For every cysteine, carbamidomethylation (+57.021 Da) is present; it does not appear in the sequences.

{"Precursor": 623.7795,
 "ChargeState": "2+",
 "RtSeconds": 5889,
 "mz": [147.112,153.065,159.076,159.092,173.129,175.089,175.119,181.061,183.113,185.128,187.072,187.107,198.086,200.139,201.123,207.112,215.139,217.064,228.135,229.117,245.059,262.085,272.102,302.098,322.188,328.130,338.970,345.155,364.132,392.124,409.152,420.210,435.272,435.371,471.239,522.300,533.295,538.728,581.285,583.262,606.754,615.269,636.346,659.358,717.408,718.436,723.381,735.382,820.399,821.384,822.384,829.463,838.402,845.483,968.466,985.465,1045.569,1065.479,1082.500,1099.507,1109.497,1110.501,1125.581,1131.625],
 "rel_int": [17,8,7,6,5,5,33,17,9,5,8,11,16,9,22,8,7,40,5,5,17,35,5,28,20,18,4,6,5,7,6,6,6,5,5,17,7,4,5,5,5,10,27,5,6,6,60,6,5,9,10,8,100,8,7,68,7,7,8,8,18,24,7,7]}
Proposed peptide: M[Oxidation]NFDSNSLFR [confident, 99%]
Elemental formula: C53H79N15O18S
Protein's organism: Bdellovibrio bacteriovorus
Neutral mass: 1245.544 Da
Marked peaks:
- y7, 838.40
- y8, 985.47
- y6, 723.38
- b2, 262.09
- y1, 175.12
- y5, 636.35
- internal SL, 201.12
- y2, 322.19
- y4, 522.30
- b2-NH3, 245.06
- b2-CH4SO, 198.09
- parent-NH3^2+, 615.27
- internal SL-H2O, 183.11
- y7-NH3, 821.38
- y9, 1099.51
- y9-NH3, 1082.50
- y8-NH3, 968.47
- b3-NH3, 392.12
- b3, 409.15
- b3-CH4SO, 345.16
- y3, 435.27
- y7-H2O, 820.40
- internal SL-CO, 173.13

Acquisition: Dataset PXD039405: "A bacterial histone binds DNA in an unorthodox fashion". Sample details: organism: Bdellovibrio bacteriovorus; material: cells; extract: whole cell extract; method: Q Exactive, HCD, 120 min gradient. Digestion enzyme: trypsin. How were the ions fragmented? By HCD.